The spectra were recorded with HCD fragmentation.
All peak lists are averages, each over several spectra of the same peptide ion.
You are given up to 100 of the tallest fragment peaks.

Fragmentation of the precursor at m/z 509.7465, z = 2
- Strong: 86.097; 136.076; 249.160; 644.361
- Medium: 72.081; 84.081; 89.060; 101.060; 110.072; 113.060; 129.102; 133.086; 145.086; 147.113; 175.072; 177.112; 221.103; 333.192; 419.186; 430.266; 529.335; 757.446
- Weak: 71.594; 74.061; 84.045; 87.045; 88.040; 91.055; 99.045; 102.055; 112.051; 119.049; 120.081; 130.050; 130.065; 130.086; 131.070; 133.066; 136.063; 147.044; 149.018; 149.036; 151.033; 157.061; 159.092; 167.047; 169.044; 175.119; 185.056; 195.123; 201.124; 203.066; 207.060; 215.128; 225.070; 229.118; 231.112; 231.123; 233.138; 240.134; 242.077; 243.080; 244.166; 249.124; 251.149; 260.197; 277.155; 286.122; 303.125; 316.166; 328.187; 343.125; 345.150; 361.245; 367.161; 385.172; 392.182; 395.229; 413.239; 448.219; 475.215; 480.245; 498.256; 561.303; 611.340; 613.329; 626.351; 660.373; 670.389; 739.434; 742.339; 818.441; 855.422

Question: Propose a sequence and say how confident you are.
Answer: YLDVS(+79.97)TLK
Assignment confidence: 95%

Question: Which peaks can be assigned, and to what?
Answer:
| m/z | ion |
|---|---|
| 147.113 | y1 |
| 260.197 | y2 |
| 361.245 | y3 |
| 742.339 | y6 |
| 855.422 | y7 |
| 277.155 | b2 |
| 392.182 | b3 |
| 129.102 | y1-H2O |
| 130.086 | y1-NH3 |
| 430.266 | y4-H3PO4 |
| 529.335 | y5-H3PO4 |
| 644.361 | y6-H3PO4 |
| 757.446 | y7-H3PO4 |
| 249.160 | a2 |
| 201.124 | int. LD-CO |
| 229.118 | int. LD |
| 328.187 | int. LDV |
| 72.081 | immonium V |
| 74.061 | immonium T |
| 84.081 | immonium K-NH3 |
| 86.097 | immonium L/I |
| 88.040 | immonium D |
| 136.076 | immonium Y |

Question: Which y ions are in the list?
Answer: y1, y2, y3, y6 and y7.

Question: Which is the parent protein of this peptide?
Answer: Oligoribonuclease (orn, P0A784), residues 131 to 138.

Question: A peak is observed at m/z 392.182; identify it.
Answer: m/z 392.182 is b3: the first 3 residues (YLD), charge 1+.